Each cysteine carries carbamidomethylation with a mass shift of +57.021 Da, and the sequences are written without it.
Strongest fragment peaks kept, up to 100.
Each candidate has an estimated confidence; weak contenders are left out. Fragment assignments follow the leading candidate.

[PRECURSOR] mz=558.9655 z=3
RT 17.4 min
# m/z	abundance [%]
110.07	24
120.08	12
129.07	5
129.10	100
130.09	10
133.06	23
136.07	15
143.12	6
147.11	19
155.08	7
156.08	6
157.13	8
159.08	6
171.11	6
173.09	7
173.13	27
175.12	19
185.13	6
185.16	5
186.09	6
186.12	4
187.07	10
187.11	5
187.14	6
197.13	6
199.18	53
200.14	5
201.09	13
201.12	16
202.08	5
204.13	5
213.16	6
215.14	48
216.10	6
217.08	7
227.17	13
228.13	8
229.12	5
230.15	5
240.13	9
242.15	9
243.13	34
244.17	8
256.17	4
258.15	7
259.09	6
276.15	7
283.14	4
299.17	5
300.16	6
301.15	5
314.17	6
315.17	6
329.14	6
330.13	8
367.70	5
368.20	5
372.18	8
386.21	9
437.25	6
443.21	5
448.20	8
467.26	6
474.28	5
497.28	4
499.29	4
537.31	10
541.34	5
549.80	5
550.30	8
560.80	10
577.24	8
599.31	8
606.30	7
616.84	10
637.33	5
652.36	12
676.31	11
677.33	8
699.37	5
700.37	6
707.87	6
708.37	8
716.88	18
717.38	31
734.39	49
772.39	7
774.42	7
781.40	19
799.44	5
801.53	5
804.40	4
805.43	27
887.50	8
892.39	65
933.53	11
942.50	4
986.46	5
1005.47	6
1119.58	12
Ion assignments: 147.11 -> y1 | 474.28 -> y4 | 734.39 -> y6 | 367.70 -> y6(2+) | 805.43 -> y7 | 933.53 -> y8 | 467.26 -> y8(2+) | 1119.58 -> y10 | 616.84 -> y11(2+) | 652.36 -> y12(2+) | 716.88 -> y13(2+) | 781.40 -> y14(2+) | 243.13 -> b2 | 372.18 -> b3 | 443.21 -> b4 | 129.10 -> y1-H2O | 130.09 -> y1-NH3 | 707.87 -> y13-H2O(2+) | 708.37 -> y13-NH3(2+) | 772.39 -> y14-H2O(2+) | 215.14 -> a2 | 242.15 -> int ALG | 300.16 -> int LGE | 314.17 -> int EAL | 315.17 -> int GEK | 330.13 -> int EEA | 136.07 -> Y immonium
Putative IDs:
- IEEALGEKAPYNGRK | confident, 99%
Chemical formula: C73H119N21O24
Monoisotopic mass: 1673.8737 Da
Precursor mass error: +0.6 ppm
Intensity explained: 41%
Cleavages seen: 10 of 14
Residues the ladder does not order: G6-E7, P10-Y11, N12-R14

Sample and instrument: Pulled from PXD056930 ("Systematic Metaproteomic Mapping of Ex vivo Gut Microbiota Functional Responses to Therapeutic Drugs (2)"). Recorded for this sample: organism: human gut metagenome; material: feces (ex vivo cultured gut microbiota). Proteins were subjected to digestion with trypsin. Note that the data were acquired on Orbitrap Exploris 480 with HCD fragmentation.